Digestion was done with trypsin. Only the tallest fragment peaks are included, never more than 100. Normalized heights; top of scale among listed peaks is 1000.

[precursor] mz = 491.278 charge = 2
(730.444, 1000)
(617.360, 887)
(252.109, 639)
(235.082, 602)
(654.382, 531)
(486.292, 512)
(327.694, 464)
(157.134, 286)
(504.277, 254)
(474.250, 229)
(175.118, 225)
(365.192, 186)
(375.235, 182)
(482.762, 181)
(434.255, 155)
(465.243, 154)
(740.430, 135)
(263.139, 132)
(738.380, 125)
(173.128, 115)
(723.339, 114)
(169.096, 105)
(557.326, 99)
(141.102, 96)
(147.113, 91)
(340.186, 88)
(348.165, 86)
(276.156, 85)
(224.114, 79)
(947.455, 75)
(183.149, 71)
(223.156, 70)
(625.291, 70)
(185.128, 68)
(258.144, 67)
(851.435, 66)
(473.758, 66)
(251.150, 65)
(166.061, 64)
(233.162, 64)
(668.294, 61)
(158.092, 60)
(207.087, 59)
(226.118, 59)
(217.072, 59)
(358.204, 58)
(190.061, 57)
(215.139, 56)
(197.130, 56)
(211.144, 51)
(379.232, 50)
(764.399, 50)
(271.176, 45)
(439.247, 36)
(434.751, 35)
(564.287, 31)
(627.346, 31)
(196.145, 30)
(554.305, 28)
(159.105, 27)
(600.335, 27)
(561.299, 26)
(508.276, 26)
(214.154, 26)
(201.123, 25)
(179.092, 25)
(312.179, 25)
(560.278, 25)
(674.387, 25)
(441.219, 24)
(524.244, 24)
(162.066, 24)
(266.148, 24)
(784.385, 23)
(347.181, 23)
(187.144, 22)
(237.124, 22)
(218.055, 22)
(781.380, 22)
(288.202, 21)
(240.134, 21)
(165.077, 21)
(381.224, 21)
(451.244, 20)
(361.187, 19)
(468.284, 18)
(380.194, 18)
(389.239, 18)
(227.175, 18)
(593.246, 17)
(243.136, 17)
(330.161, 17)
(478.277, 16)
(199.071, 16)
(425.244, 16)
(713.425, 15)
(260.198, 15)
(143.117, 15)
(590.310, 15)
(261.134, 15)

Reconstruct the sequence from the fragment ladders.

The precursor ion at m/z 491.278 carries charge 2+, so its neutral mass is 980.541 Da.

y fragments, read from the C-terminus, starting with one water and one proton (19.018):
y1 175.118: +156.100 = R
y2 288.202: +113.084 = L/I
y3 375.235: +87.033 = S
y4 504.277: +129.042 = E
y5 617.360: +113.083 = L/I
y6 730.444: +113.084 = L/I
From the last y ion up to MH+: 251.10 = a gap that could be H + N

b ladder (N-terminus first), start = proton (1.007):
b2 252.109: +251.102 = a gap that could be H + N
b3 365.192: +113.083 = L/I
b4 478.277: +113.085 = L/I

Partial sequence: [251.102 Da]LLESLR. Mass does not tell L from I, so L stands for either.

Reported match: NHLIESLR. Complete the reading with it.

251.102 Da is NH, whose residues add up to 251.102.
Total: 980.540 Da calculated, 980.541 Da from the precursor.

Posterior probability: 0.99
Peak annotations: 175.118 [y1] | 288.202 [y2] | 375.235 [y3] | 504.277 [y4] | 617.360 [y5] | 730.444 [y6] | 434.255 [y7^2] | 252.109 [b2] | 365.192 [b3] | 478.277 [b4] | 158.092 [y1-NH3] | 271.176 [y2-NH3] | 358.204 [y3-NH3] | 600.335 [y5-NH3] | 235.082 [b2-NH3] | 347.181 [b3-H2O] | 348.165 [b3-NH3] | 224.114 [a2] | 482.762 [p-NH3^2] | 173.128 [int. SL-CO] | 201.123 [int. SL] | 215.139 [int. IE-CO] | 223.156 [int. HL-CO] | 227.175 [int. LI] | 243.136 [int. IE] | 251.150 [int. HL]